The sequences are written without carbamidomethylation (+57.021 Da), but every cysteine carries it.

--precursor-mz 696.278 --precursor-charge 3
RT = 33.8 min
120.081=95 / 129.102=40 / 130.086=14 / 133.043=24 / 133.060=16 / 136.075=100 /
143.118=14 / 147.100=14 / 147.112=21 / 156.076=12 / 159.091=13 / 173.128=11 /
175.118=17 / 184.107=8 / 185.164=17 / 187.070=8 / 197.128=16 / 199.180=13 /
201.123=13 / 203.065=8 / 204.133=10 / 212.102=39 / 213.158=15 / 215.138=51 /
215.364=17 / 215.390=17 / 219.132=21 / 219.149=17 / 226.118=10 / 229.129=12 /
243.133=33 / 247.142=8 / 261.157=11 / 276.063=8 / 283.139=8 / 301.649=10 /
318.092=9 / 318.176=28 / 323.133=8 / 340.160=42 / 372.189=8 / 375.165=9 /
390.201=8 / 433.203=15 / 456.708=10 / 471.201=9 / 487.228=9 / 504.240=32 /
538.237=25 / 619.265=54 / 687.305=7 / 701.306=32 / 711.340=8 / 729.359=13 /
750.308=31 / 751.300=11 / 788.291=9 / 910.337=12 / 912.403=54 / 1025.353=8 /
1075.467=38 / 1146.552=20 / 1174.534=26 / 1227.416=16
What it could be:
1. EIFPNQMSDDCMDADGNK: 0.99
PTMs: only the fixed ones
Formula: C83H127N23O34S3
Bond coverage: 13 of 17
Source protein: Beta-microseminoprotein (Msmb, O08540)
Position in protein: 28-45
Stretches of unproven order: E1-I2, P4-Q6, S8-D9
Peak annotations:
120.081=95 <imm(F)> / 129.102=40 <y1-18> / 130.086=14 <y1-17> / 133.043=24 <imm(C(cam))> / 133.060=16 <n/a> / 136.075=100 <n/a> /
143.118=14 <n/a> / 147.100=14 <n/a> / 147.112=21 <y1> / 156.076=12 <n/a> / 159.091=13 <n/a> / 173.128=11 <n/a> /
175.118=17 <n/a> / 184.107=8 <n/a> / 185.164=17 <n/a> / 187.070=8 <n/a> / 197.128=16 <n/a> / 199.180=13 <n/a> /
201.123=13 <n/a> / 203.065=8 <n/a> / 204.133=10 <n/a> / 212.102=39 <n/a> / 213.158=15 <n/a> / 215.138=51 <a2> /
215.364=17 <n/a> / 215.390=17 <n/a> / 219.132=21 <n/a> / 219.149=17 <n/a> / 226.118=10 <n/a> / 229.129=12 <n/a> /
243.133=33 <b2> / 247.142=8 <n/a> / 261.157=11 <y2> / 276.063=8 <n/a> / 283.139=8 <n/a> / 301.649=10 <n/a> /
318.092=9 <int SDD> / 318.176=28 <y3> / 323.133=8 <n/a> / 340.160=42 <int PNQ> / 372.189=8 <b3-18> / 375.165=9 <n/a> /
390.201=8 <b3> / 433.203=15 <y4> / 456.708=10 <n/a> / 471.201=9 <int PNQM> / 487.228=9 <int FPNQ> / 504.240=32 <y5> /
538.237=25 <n/a> / 619.265=54 <y6> / 687.305=7 <n/a> / 701.306=32 <n/a> / 711.340=8 <b6-18> / 729.359=13 <b6> /
750.308=31 <y7> / 751.300=11 <n/a> / 788.291=9 <n/a> / 910.337=12 <y8> / 912.403=54 <n/a> / 1025.353=8 <y9> /
1075.467=38 <n/a> / 1146.552=20 <n/a> / 1174.534=26 <n/a> / 1227.416=16 <y11>

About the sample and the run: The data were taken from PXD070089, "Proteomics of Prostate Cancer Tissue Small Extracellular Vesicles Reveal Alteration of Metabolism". Sample species: Mus musculus. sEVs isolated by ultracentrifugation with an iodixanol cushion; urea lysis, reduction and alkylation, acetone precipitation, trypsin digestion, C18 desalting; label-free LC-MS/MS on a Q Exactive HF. Recorded for this sample: material: prostate tissue small extracellular vesicles; extract: ultracentrifugation with iodixanol density cushion. The proteins underwent trypsin digestion. Spectra were recorded on Q Exactive HF using HCD fragmentation.